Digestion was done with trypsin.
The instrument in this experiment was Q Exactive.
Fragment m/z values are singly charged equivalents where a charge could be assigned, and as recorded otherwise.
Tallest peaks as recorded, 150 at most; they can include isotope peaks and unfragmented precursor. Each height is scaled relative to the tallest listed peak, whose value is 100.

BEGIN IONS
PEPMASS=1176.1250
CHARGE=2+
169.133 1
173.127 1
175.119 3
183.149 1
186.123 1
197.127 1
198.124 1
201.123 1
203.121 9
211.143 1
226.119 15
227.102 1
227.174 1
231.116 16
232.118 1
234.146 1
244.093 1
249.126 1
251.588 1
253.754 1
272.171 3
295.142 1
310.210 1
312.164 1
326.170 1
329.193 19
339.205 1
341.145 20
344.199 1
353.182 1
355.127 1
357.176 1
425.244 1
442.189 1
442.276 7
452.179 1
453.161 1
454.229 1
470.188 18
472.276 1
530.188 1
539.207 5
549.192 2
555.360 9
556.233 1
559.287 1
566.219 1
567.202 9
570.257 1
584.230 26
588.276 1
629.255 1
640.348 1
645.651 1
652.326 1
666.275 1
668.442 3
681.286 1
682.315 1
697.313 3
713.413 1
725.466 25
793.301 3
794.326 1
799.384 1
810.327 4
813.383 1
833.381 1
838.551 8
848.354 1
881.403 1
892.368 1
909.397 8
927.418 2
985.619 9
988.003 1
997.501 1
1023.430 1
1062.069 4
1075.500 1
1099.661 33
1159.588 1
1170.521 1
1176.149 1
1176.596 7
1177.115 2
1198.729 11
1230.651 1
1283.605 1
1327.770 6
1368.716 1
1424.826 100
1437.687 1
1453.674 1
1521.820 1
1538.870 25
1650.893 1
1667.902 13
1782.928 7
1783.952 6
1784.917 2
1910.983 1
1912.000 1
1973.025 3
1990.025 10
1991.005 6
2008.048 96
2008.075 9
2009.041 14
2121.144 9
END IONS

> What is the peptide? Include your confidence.
VMIPQDENPEVNFIGLLIGPR
Confidence in the match: confident, 99%

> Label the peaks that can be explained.
175.119 is y1, 272.171 is y2, 329.193 is y3, 442.276 is y4, 555.360 is y5, 668.442 is y6, 725.466 is y7, 838.551 is y8, 985.619 is y9, 1099.661 is y10, 1198.729 is y11, 1327.770 is y12, 1424.826 is y13, 1538.870 is y14, 1667.902 is y15, 1782.928 is y16, 1910.983 is y17, 2008.048 is y18, 2121.144 is y19, 231.116 is b2, 344.199 is b3, 813.383 is b7, 927.418 is b8, 312.164 is y3-NH3, 1650.893 is y15-NH3, 1990.025 is y18-H2O, 203.121 is a2, 183.149 is internal IP-CO, 198.124 is internal PQ-CO, 211.143 is internal IP, 226.119 is internal PQ, 227.102 is internal PE, 227.174 is internal LL, 244.093 is internal QD, 326.170 is internal PEV, 339.205 is internal IPQ, 341.145 is internal PQD, 454.229 is internal IPQD, 470.188 is internal PQDE, 584.230 is internal PQDEN, 681.286 is internal PQDENP, 232.118 is b2 iso1, 1912.000 is y17 iso1, 2009.041 is y18 iso1

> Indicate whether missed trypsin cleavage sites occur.
It has none.

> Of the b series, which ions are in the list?
b2, b3, b7 and b8.

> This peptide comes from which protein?
Branchpoint-bridging protein (NEMVEDRAFT_v1g162319, A7RSV9), residues 184 to 204.